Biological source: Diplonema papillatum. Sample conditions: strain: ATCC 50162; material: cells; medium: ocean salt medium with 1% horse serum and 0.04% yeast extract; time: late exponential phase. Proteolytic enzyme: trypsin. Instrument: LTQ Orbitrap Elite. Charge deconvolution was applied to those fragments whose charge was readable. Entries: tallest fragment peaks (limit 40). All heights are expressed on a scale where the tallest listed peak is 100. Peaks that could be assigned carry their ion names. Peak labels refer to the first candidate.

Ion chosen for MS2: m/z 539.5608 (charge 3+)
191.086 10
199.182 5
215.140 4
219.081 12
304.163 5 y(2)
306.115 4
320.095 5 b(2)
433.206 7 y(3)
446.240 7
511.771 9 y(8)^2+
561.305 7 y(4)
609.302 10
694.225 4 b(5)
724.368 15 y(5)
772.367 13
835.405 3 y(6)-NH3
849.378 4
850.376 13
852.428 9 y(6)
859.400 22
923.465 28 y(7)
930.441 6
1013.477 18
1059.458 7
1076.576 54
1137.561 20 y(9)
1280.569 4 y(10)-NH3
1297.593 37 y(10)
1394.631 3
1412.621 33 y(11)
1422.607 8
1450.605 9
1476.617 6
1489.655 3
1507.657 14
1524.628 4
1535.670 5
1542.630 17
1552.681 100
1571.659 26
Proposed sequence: (cam)-M(ox)DC(cam)DVAQYKEER
Estimated confidence: toss-up, 45%
Alternatives: M(ox)D(cam)C(cam)DVAQYKEER (toss-up, 40%)
The site of the modification is ambiguous.